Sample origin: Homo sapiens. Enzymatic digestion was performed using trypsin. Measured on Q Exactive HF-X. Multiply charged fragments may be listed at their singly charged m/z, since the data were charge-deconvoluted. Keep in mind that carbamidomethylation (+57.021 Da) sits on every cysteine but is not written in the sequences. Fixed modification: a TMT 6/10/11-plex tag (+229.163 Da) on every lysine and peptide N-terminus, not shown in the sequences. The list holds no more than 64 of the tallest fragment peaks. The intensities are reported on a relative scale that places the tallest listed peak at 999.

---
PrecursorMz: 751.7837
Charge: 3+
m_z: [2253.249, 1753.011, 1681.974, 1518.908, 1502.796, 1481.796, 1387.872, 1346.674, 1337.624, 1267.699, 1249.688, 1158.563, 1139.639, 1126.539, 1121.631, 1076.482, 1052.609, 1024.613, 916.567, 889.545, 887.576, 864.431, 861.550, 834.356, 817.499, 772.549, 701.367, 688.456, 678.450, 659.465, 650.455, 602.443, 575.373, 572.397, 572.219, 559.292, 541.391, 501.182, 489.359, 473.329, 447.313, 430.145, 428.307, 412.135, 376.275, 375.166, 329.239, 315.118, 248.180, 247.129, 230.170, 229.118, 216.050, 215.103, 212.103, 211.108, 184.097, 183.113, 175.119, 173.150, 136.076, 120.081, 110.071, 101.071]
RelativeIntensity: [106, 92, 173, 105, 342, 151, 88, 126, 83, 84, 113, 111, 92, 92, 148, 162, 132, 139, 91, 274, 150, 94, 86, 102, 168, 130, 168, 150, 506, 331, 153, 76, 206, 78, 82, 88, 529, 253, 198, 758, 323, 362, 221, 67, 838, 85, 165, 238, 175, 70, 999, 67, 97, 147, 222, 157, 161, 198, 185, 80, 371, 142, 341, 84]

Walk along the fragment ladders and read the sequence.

The precursor sits at m/z 751.7837 with charge 3+, so the neutral mass is 2252.329 Da.

Take water plus a proton (19.018) as the start and read the y series from the C-terminus:
y1 376.275: +357.257 = K(+229.16)
y2 489.359: +113.084 = L/I
y3 602.443: +113.084 = L/I
y4 659.465: +57.022 = G
y5 772.549: +113.084 = L/I
y6 887.576: +115.027 = D
End of the y ladder to MH+: 1365.76 = unidentified residues

The b ions, taken from the N-terminus, build up from a proton (1.007):
b1 329.239: +328.232 = V with the terminal +229.16
b2 428.307: +99.068 = V
b3 541.391: +113.084 = L/I
b4 678.450: +137.059 = H
b6 889.545: +211.095 = tentatively N + P, order unknown
b7 1052.609: +163.064 = Y
b8 1139.639: +87.030 = S
b9 1267.699: +128.060 = Q
b11 1481.796: +214.097 = tentatively D + V, order unknown

Between the cleavages of b 1267.699 and y 887.576, by the precursor mass: 99.07 = V

Combined: VVLH[211.095]YSQVDLGLLK. These steps give only the mass of each gap. L stands for leucine or isoleucine, which have the same mass.

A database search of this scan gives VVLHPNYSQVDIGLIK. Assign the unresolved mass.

Gap 211.095 -> PN (211.096)
The whole peptide comes to 2252.330 Da, against 2252.329 measured.

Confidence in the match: high, 99%
Annotation: 101.071 -> imm. Q, 110.071 -> imm. H, 136.076 -> imm. Y, 230.170 -> intact tag, 329.239 -> b1, 375.166 -> int. PNY, 376.275 -> y1, 428.307 -> b2, 489.359 -> y2, 541.391 -> b3, 602.443 -> y3, 650.455 -> a4, 659.465 -> y4, 678.450 -> b4, 772.549 -> y5, 861.550 -> a6, 887.576 -> y6, 889.545 -> b6, 1024.613 -> a7, 1052.609 -> b7, 1121.631 -> b8-H2O, 1139.639 -> b8, 1249.688 -> b9-H2O, 1267.699 -> b9, 1481.796 -> b11